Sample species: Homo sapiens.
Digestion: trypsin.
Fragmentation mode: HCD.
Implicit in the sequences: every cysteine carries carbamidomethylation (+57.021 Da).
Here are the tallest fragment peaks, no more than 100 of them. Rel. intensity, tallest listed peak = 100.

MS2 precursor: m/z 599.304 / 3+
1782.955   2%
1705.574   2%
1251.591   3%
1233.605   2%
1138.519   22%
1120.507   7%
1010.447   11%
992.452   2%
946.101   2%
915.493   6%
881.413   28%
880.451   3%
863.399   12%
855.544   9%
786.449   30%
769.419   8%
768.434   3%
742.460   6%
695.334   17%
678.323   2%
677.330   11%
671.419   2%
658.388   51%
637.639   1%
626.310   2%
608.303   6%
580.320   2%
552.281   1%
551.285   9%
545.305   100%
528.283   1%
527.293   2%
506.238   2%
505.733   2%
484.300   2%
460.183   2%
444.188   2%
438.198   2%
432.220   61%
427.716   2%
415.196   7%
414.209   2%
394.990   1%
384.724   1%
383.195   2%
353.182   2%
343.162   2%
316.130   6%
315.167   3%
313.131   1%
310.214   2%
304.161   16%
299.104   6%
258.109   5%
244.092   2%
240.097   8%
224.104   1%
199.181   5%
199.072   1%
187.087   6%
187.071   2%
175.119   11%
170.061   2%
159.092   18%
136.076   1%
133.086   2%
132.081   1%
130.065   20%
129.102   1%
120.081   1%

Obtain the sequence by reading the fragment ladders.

The neutral mass of the precursor (m/z 599.304, 3+) is 1794.890 Da.

y series, reading in from the C-terminus, initial value water plus a proton (19.018):
y1 175.119: +156.101 = R
y2 304.161: +129.042 = E
y3 432.220: +128.059 = Q
y4 545.305: +113.085 = L/I
y5 658.388: +113.083 = L/I
y6 786.449: +128.061 = Q
y7 915.493: +129.044 = E
Between the last y ion and the whole peptide (MH+): 880.40 = a stretch of undetermined residues

Reading the b ions from the N-terminus, with a proton (1.007) as the start:
b 383.195: +382.188 = a stretch of undetermined residues
b 551.285: +168.090 = maybe A + P; order not shown
b 608.303: +57.018 = G
b 695.334: +87.031 = S
b 881.413: +186.079 = W
b 1010.447: +129.034 = E
b 1138.519: +128.072 = Q
b 1251.591: +113.072 = L/I

These steps get as far as [382.188 Da][168.090 Da]GSWEQLLQER, leaving the gaps open. L stands for leucine or isoleucine, which have the same mass.

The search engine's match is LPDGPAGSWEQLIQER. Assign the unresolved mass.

LPDG accounts for the 382.188 gap (calc. 382.185).
PA accounts for the 168.090 gap (calc. 168.090).
Its calculated mass is 1794.890 Da, and the precursor gives 1794.890.

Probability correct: 99%
Peak assignments:
159.09 → immonium W
175.12 → y_1
240.10 → EQ-H2O internal
258.11 → EQ internal
304.16 → y_2
316.13 → WE internal
383.20 → b_4
384.72 → y_6-H2O++
414.21 → y_3-H2O
415.20 → y_3-NH3
432.22 → y_3
438.20 → PDGPA internal
444.19 → WEQ internal
460.18 → GSWE internal
527.29 → y_4-H2O
528.28 → y_4-NH3
545.31 → y_4
551.29 → b_6
608.30 → b_7
658.39 → y_5
677.33 → b_8-H2O
695.33 → b_8
768.43 → y_6-H2O
769.42 → y_6-NH3
786.45 → y_6
863.40 → b_9-H2O
881.41 → b_9
915.49 → y_7
992.45 → b_10-H2O
1010.45 → b_10
1120.51 → b_11-H2O
1138.52 → b_11
1233.61 → b_12-H2O
1251.59 → b_12